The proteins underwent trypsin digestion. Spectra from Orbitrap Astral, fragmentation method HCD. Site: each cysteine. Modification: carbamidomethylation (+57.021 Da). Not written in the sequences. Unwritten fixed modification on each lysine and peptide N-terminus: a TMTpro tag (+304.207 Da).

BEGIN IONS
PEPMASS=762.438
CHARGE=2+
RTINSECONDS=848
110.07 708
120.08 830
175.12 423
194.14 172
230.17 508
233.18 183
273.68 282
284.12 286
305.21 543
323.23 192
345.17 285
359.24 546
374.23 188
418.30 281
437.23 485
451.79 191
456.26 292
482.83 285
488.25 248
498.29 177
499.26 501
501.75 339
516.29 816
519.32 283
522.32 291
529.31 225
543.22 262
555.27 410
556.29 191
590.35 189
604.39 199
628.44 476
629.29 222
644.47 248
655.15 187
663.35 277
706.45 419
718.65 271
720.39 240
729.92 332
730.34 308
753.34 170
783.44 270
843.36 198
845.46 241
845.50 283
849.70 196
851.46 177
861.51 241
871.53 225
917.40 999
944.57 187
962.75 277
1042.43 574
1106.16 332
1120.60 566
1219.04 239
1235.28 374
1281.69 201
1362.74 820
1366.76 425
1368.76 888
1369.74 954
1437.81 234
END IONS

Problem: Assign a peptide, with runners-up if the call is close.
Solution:
1. ILLCGFPPFR, 0.99

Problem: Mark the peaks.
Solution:
* 120.08 = imm(F)
* 175.12 = y1
* 305.21 = whole tag
* 418.30 = b1
* 499.26 = y4-NH3
* 516.29 = y4
* 644.47 = b3
* 663.35 = y5
* 861.51 = b5

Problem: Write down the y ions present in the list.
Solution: y1, y4 and y5.

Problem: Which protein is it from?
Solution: Serine/threonine-protein kinase DCLK1 (DCLK1, O15075), residues 579 to 588; number of other genes with the same peptide: 2.

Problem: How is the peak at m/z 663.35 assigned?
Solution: m/z 663.35 is y5: the last 5 residues (FPPFR), charge 1+.

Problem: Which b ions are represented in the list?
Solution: b1, b3 and b5.